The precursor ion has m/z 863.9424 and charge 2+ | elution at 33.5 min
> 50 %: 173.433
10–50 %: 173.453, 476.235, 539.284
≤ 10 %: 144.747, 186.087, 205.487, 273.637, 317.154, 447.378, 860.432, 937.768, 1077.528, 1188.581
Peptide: (pyro)-QAVKEIEEEVIAEEK (60%); or anything else (40%)
Precursor neutral mass: 1725.870 Da
Annotated peaks: y4 (476.24), y10 (1188.58), b5 (539.28)

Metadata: The specimen is from Clostridioides difficile 630. Sample conditions: strain: 630; material: cell lysate; extract: RNA-bait pull-down eluate (streptavidin beads). The proteins underwent trypsin digestion. Fragmentation by HCD; spectra measured on Orbitrap Fusion.